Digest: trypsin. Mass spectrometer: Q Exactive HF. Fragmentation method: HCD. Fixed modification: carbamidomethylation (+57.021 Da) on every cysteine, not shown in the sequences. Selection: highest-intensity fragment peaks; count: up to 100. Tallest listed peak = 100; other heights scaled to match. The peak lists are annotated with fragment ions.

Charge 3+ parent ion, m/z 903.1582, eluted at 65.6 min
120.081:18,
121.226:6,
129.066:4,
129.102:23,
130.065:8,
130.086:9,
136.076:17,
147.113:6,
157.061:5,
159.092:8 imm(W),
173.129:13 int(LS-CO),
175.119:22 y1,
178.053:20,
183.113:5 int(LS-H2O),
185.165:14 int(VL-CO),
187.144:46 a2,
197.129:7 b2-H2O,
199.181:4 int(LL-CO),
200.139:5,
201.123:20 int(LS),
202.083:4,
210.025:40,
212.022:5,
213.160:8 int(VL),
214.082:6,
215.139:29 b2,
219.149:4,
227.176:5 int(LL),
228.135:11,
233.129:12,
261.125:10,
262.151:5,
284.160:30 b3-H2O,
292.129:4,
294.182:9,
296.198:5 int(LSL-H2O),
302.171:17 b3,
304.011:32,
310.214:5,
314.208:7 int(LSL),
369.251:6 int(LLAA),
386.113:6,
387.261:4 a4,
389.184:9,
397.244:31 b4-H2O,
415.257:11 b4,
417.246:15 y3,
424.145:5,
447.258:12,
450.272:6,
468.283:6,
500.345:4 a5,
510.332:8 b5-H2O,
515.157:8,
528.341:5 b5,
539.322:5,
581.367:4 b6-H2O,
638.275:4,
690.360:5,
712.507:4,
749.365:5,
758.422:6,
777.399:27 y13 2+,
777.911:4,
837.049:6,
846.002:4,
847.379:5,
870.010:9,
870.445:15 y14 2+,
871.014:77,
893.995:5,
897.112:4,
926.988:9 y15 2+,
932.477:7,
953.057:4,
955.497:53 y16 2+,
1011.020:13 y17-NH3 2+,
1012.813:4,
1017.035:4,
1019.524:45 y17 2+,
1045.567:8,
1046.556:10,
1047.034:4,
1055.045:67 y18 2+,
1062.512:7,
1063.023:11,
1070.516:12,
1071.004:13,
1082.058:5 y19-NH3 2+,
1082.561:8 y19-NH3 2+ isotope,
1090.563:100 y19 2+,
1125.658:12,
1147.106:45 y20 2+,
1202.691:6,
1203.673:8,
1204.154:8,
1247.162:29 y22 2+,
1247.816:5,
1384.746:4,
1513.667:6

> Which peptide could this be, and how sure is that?
TLSLLAAQGLWAQTSVLHREDLER
Match probability: 99%